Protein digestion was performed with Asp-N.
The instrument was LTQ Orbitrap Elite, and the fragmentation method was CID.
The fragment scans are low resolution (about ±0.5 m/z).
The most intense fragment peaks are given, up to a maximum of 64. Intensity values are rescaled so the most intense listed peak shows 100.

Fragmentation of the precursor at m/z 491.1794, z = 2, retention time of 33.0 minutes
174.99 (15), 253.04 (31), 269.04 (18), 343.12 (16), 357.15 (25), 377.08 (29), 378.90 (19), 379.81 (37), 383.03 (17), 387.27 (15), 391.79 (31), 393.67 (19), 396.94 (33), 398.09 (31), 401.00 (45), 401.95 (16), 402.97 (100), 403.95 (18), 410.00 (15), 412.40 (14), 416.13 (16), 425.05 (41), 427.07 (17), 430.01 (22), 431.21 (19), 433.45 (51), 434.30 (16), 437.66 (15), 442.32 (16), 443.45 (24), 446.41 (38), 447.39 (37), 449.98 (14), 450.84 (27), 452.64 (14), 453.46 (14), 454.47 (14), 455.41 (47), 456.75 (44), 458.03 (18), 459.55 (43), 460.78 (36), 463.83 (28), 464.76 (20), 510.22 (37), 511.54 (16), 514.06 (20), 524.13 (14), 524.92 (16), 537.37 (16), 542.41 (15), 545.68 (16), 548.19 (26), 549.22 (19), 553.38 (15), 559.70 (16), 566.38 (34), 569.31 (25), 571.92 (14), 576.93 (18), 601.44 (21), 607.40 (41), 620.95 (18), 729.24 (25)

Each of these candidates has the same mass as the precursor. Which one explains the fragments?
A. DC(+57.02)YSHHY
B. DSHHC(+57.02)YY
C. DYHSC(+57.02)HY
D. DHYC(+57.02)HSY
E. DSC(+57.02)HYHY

D; DHYC(+57.02)HSY. Match counts for b and y ions: 2 for A, 2 for B, 4 for C, 8 for D and 2 for E.

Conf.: 98%
Identified fragments: 269.04 (y2), 566.38 (y4), 729.24 (y5), 253.04 (b2), 416.13 (b3)